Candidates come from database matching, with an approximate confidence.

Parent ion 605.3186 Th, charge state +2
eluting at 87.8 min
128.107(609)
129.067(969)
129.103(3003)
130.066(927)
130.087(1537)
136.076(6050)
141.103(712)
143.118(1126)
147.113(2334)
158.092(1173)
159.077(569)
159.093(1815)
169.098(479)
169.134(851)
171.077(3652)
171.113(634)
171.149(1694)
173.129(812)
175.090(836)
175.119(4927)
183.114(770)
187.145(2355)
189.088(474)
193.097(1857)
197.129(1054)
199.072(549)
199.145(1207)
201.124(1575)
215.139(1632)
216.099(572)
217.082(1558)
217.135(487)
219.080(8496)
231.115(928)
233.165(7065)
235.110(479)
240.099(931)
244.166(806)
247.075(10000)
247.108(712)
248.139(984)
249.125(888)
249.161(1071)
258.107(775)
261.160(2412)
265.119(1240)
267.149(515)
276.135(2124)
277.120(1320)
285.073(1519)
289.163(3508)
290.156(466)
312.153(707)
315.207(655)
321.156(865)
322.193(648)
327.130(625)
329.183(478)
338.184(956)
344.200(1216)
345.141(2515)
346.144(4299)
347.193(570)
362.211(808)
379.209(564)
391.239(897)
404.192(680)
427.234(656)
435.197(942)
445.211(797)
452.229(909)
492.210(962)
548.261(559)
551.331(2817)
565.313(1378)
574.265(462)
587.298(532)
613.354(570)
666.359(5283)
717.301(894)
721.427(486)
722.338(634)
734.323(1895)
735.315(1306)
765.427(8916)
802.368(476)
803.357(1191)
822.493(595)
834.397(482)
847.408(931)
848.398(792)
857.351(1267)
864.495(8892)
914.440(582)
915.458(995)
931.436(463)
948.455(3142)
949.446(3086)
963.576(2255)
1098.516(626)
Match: DMVVVTLNYR
Confidence: secure, 99%
Chemical formula: C53H88N14O16S | Calculated monoisotopic mass: 1208.6223 Da | Precursor error: +0.3 ppm | Explained intensity: 38% | Cleavages seen: 8 of 9 | Observed mass: 1208.623 Da
Interpreted peaks:
136.076,immonium Y
158.092,y1-17
175.119,y1
219.080,a2
247.075,b2
321.156,y2-17
329.183,int(TLN)
338.184,y2
346.144,b3
435.197,y3-17
445.211,b4
452.229,y3
565.313,y4
666.359,y5
765.427,y6
864.495,y7

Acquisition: The sample under study is from Bombyx mori. The peptides result from digestion with trypsin. Instrument: Orbitrap Exploris 480 (fragmentation by HCD).